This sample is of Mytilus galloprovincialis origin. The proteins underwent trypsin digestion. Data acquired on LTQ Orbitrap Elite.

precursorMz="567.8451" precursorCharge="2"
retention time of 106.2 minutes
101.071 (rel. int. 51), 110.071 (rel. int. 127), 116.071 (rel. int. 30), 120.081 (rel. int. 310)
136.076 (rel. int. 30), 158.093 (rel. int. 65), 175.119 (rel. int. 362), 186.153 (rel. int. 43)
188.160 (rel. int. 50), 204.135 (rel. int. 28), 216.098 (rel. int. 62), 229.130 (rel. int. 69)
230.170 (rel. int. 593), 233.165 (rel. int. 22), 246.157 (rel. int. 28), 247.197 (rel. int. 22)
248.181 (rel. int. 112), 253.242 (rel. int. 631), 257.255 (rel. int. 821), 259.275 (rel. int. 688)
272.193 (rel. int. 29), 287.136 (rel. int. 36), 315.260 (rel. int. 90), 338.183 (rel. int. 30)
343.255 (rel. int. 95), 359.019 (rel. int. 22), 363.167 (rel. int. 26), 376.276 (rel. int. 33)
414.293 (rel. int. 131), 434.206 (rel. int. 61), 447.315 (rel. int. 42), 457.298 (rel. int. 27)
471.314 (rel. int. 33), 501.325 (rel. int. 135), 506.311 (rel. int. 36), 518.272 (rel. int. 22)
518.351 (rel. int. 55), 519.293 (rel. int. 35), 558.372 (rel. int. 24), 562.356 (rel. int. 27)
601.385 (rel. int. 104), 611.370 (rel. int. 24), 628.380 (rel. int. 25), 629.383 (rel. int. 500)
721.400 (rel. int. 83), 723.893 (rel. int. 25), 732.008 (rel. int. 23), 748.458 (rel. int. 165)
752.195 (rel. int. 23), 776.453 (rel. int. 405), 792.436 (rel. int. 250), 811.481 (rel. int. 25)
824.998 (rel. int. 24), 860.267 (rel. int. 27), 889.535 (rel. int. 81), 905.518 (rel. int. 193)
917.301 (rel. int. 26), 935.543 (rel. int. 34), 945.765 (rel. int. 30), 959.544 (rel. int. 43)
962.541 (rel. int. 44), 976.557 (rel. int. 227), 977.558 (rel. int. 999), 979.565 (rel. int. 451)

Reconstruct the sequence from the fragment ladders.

The precursor ion at m/z 567.8451 carries charge 2+, so its neutral mass is 1133.676 Da.

The y series goes from the C-terminus, and its starting value is water plus a proton (19.018):
y1 175.119: +156.101 = R
y2 246.157: +71.038 = A
y4 506.311: +260.154 = possibly F + L/I (order not shown)
y6 721.400: +215.089 = possibly N + T, or Q + S (order not shown)
y7 792.436: +71.036 = A
Difference between MH+ and the last y ion: 342.25 = L/I with the terminal +229.16

b-ion ladder, read starting at the N-terminus, from a single proton (1.007):
b1 343.255: +342.248 = L/I with the terminal +229.16
b2 414.293: +71.038 = A
b3 501.325: +87.032 = S
b4 629.383: +128.058 = Q
b5 776.453: +147.070 = F
b6 889.535: +113.082 = L/I
Mass difference, last b ion to MH+ minus H2O: 227.14 = possibly A + R, or L/I + N, or Q + V (order not shown)

Match = [+229.1629]-LASQFIAR, mass (calc.) = 1133.676 Da. The masses do not tell L from I, so that choice is not read from the ladders.

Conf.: confident, 99%
Peaks accounted for: 230.170 whole tag | 629.383 b(4) | 776.453 b(5) | 175.119 y(1) | 120.081 F immonium | 792.436 y(7) | 748.458 a(5) | 501.325 b(3) | 414.293 b(2) | 601.385 a(4) | 343.255 b(1) | 315.260 a(1) | 721.400 y(6) | 889.535 b(6) | 229.130 y(2)-NH3 | 158.093 y(1)-NH3 | 434.206 internal ASQF | 101.071 Q immonium | 506.311 y(4) | 287.136 internal ASQ | 246.157 y(2) | 363.167 internal SQF | 611.370 b(4)-H2O